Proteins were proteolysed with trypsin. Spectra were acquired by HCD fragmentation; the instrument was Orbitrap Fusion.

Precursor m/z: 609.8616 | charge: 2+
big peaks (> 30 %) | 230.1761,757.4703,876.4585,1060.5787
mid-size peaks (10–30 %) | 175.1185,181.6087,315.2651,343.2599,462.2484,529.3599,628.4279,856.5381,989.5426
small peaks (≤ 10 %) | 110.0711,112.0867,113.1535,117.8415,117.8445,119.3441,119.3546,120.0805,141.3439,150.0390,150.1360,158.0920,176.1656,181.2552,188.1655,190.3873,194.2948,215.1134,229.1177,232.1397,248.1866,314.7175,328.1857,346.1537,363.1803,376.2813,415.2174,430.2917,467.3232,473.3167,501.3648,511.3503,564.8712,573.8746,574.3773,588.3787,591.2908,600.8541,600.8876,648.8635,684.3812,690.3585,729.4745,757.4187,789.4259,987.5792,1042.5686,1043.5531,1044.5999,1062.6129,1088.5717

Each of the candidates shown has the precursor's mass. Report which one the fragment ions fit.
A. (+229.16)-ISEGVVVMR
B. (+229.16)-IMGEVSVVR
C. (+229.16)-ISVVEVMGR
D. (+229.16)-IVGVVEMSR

Final answer: C, (+229.16)-ISVVEVMGR. Number of matched b and y ions: 6 for A, 4 for B, 16 for C and 4 for D.

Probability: 0.99
Peak identities: y1 175.1185, y2 232.1397, y3 363.1803, y4 462.2484, y5 591.2908, y6 690.3585, y7 789.4259, y8 876.4585, b1 343.2599, b2 430.2917, b3 529.3599, b4 628.4279, b5 757.4703, b6 856.5381, b7 987.5792, b8 1044.5999, y1-NH3 158.0920, y2-NH3 215.1134, y3-NH3 346.1537, b3-H2O 511.3503, a1 315.2651, a3 501.3648, a5 729.4745, p-H2O++ 600.8541, int VE 229.1177, int VVE 328.1857, int SVVE 415.2174, Imm-R-NH3 112.0867